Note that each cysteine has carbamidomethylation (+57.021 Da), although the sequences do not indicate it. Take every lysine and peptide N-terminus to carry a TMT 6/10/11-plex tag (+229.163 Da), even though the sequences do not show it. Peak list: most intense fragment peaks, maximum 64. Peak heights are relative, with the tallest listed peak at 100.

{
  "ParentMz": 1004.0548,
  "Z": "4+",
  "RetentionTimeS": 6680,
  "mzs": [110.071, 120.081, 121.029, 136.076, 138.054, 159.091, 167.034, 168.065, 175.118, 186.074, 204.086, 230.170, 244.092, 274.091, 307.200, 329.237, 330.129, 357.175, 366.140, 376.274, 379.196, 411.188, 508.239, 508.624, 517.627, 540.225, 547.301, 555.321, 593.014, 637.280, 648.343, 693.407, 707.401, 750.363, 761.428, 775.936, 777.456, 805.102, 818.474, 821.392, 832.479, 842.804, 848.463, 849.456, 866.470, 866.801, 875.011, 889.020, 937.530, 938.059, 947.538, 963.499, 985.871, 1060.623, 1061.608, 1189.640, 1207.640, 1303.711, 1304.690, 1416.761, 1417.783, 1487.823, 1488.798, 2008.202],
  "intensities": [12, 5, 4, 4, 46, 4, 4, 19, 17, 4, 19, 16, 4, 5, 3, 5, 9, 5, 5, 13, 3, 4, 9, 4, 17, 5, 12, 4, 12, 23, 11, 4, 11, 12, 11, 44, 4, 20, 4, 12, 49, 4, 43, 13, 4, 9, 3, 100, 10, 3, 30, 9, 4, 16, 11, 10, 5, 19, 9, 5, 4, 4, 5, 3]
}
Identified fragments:
ion	m/z
imm. H	110.07
imm. F	120.08
y1	175.12
whole tag	230.17
internal EN	244.09
b1	329.24
internal LEN	357.18
internal PPPS	379.20
internal PPSE	411.19
internal PPPSE	508.24
b11^3	517.63
internal PPSEE	540.23
y4	547.30
b12^3	555.32
b13^3	593.01
internal PPPSEE	637.28
y5	648.34
b10^2	707.40
y6	761.43
b11^2	775.94
b19^3	805.10
b12^2	832.48
b20^3	842.80
y7	848.46
b21^3	866.47
b21^3 isotope	866.80
b13^2	889.02
b14^2	937.53
y8	947.54
y9	1060.62
y10	1189.64
y11	1303.71
y12	1416.76
y13	1487.82
Putative peptide: VLENTFRPQVHLLPPPSEELALNELVSLTCLVR
Chance of being right: 0.99
Formula: C178[13C]4H299N46[15N]O52S | Theoretical neutral mass: 4012.2022 Da | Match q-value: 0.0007 | Measured neutral mass: 4012.190 Da | Order taken from the database: L2-V10, P15-E19, C30-V32

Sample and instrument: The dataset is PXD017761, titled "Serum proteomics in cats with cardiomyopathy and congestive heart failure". Organism(s): Felis catus. Recorded for this sample: material: serum. Digest: trypsin. The measurements were made on Q Exactive.